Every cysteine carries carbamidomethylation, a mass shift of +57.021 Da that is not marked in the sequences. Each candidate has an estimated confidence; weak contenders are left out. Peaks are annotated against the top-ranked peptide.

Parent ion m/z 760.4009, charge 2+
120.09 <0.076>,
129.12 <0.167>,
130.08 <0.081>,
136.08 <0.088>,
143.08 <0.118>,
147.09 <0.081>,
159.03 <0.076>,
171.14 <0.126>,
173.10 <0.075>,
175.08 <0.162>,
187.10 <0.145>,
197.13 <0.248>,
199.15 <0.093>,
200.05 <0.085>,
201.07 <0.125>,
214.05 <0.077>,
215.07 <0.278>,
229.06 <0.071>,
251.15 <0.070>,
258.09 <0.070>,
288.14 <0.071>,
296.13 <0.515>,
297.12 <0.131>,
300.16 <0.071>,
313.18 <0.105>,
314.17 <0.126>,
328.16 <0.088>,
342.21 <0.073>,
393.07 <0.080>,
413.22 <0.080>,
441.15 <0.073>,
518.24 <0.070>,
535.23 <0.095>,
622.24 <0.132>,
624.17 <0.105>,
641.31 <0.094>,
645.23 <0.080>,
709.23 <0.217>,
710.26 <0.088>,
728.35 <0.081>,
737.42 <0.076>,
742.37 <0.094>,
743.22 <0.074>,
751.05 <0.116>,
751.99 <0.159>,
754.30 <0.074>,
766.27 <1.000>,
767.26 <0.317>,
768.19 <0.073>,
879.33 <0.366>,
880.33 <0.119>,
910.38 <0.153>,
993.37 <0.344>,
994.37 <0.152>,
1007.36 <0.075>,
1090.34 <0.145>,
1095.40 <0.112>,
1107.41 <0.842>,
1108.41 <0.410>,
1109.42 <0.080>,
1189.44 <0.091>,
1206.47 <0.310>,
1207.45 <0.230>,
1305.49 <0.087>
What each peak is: y1 175.08; y2 288.14; y4 535.23; y5 622.24; y6 709.23; y7 766.27; y8 879.33; y9 993.37; y10 1107.41; y11 1206.47; y12 1305.49; b2 215.07; b3 314.17; b4 413.22; b6 641.31; b7 754.30; y4-NH3 518.24; y10-NH3 1090.34; y11-NH3 1189.44; b2-H2O 197.13; b3-H2O 296.13; b6-NH3 624.17; b7-NH3 737.42; a2 187.10; y6+i 710.26; y7+i 767.26; y8+i 880.33; y9+i 994.37; y10+i 1108.41; y11+i 1207.45
Proposed sequence: ITVVNNLGSSSCLR
Confidence: 99%
Could also be: none found
Error: +3.2 ppm
Backbone bonds with an ion: 11 of 13
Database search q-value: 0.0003
Source protein: Uncharacterized protein (A0A913YL29)
Protein positions: 165-178
Organism: Exaiptasia diaphana
Observed mass: 1518.787 Da
Residues the ladder does not order: I1-T2, S11-C12

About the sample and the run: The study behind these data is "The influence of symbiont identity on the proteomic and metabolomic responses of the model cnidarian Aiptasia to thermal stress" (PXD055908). Sampled organism(s): Exaiptasia diaphana. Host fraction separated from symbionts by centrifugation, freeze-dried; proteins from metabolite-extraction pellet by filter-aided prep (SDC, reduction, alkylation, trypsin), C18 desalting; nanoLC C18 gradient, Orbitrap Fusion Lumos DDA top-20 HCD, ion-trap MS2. Sample conditions: material: host tissue fraction (symbionts removed). Digestion protease: trypsin. MS instrument: Orbitrap Fusion Lumos | fragmentation: HCD. Fragment m/z values are accurate only to about 0.5.